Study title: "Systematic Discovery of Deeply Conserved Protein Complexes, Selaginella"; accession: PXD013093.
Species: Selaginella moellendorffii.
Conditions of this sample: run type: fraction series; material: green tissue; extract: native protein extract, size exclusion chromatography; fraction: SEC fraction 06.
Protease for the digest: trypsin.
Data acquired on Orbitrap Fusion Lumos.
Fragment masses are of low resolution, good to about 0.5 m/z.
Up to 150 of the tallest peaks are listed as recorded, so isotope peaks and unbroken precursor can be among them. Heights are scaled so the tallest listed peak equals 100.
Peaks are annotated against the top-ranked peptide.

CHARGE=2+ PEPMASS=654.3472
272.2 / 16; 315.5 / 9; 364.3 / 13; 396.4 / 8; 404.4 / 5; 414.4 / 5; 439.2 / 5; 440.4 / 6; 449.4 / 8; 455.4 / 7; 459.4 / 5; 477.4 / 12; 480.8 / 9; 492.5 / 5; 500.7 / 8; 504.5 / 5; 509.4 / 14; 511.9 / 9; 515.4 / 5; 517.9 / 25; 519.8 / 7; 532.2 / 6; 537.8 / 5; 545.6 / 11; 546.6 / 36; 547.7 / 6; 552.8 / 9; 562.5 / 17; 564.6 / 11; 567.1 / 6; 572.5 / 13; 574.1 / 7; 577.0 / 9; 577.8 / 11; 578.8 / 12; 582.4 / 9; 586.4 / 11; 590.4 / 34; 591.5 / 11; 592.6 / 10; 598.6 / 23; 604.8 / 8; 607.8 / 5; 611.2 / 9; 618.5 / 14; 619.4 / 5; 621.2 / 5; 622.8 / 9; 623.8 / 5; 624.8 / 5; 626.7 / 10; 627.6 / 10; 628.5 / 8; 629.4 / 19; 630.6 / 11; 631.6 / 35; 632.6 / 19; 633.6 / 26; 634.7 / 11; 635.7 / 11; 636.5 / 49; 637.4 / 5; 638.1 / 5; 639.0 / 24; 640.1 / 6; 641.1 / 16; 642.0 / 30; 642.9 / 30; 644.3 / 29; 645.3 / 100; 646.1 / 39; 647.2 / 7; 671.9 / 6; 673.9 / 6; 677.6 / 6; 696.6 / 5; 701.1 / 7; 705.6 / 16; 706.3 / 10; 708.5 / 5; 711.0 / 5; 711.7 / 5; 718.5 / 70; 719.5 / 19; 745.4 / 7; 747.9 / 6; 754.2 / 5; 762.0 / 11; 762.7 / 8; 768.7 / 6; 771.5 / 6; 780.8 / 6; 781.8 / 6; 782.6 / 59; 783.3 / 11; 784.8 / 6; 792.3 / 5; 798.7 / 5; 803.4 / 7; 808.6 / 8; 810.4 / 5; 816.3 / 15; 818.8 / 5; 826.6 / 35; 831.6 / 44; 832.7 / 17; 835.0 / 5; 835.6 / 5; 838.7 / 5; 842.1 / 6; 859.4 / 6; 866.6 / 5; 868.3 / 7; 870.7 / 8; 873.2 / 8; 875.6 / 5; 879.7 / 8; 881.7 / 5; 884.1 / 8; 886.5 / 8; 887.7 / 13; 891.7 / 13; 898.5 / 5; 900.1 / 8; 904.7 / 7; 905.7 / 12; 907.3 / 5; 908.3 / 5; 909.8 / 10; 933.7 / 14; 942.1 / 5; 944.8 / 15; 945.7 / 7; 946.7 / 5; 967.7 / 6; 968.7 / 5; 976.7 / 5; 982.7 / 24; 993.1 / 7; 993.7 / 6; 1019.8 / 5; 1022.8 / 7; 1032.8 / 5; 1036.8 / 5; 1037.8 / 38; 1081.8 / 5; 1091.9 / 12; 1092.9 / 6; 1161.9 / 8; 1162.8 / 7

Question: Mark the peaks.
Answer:
y3 +QEK	404.4
y5 +NI	631.6
y6 +S	718.5
y7 +L	831.6
y8 +L	944.8
y9 +F	1091.9
y9++	546.6
y10++ +E	611.2
b3 +SEF	364.3
b4 +L	477.4
b5 +L	590.4
b6 +S	677.6
b8 +NI	904.7
b9 +Q	1032.8
b10 +E	1161.9
b4-H2O	459.4
b5-H2O	572.5
b8-H2O	886.5
a4	449.4
prec-H2O++	645.3
b5 isotope	591.5
y6 isotope	719.5
y7 isotope	832.7
y8 isotope	945.7
y9 isotope	1092.9
b10 isotope	1162.8

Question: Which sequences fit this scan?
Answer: SEFLLSNIQEK
Est. probability: 99%

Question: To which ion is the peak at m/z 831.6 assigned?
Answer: The ion y7 accounts for m/z 831.6: the last 7 residues (LSNIQEK), charge 1+.

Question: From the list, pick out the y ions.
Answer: y3, y5, y6, y7, y8, y9 and y10.

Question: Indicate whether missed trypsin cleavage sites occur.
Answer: The peptide contains none.